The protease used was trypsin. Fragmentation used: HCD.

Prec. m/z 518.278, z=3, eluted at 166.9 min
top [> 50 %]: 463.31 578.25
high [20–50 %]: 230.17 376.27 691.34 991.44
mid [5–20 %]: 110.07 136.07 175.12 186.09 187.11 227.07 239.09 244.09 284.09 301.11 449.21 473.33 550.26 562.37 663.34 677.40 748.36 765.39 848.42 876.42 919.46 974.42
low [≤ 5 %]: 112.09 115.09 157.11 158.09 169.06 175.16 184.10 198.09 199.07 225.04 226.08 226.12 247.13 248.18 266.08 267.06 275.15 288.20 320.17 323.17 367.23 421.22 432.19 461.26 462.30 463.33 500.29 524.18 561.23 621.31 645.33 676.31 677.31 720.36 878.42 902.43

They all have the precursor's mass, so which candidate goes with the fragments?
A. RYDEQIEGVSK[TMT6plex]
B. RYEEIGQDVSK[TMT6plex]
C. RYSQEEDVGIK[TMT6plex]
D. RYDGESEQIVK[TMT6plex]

B.

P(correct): 0.99
Fragment annotation:
mz,ion
112.09,imm R-NH3
136.07,imm Y
158.09,internal GQ-CO
186.09,internal GQ
187.11,internal VS
230.17,whole tag
244.09,internal QD
301.11,internal GQD
320.17,b2
376.27,y1
421.22,a3
432.19,b3-NH3
449.21,b3
463.31,y2
550.26,a4
561.23,b4-NH3
562.37,y3
578.25,b4
663.34,a5
677.40,y4
691.34,b5
720.36,a6
748.36,b6
848.42,a7
876.42,b7
974.42,b8-NH3
991.44,b8